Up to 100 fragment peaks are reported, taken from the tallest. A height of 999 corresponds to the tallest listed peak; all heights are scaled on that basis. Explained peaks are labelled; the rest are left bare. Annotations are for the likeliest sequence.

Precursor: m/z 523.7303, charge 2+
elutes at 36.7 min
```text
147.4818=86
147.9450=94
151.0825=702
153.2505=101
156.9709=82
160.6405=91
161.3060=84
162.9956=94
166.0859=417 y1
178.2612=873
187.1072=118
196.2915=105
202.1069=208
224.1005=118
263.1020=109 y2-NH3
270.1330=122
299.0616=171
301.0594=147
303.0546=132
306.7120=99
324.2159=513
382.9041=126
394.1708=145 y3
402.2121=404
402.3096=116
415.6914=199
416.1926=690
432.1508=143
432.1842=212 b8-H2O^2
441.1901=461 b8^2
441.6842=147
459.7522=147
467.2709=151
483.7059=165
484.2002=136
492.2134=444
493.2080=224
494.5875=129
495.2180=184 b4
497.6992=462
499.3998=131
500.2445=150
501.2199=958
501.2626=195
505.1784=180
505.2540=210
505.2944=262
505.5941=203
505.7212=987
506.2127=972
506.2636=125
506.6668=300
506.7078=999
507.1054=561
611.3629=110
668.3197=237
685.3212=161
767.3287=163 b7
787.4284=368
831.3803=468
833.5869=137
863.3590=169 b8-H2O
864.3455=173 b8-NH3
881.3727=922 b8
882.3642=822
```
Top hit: EHIDGTNNF
ID confidence: 0.90
Next best: n/a
Modified residues: none | Elemental formula: C44H63N13O17 | Precursor mass error: -0.4 ppm | Share of listed intensity explained: 15% | Cleavages seen: 4 of 8 | Protein's organism: Homo sapiens | Residues whose order the peaks leave open: E1-D4, G5-T6

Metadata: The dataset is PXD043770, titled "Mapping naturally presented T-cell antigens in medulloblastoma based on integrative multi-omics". Organism of origin: Homo sapiens. Immunopeptidomics atlas of medulloblastoma: HLA class I and class II peptides were immunoprecipitated from tumors of patients and sequenced by LC-MS/MS to find tumor-associated antigens, compared against a benign immunopeptidome database and integrated with transcriptomic and epigenetic data. Each tumor gives HLA class I and, for some, class II eluates, often with repeated injections. The peptides went into the measurement without being digested by a protease. Fragmentation: CID; instrument: Orbitrap Fusion Lumos.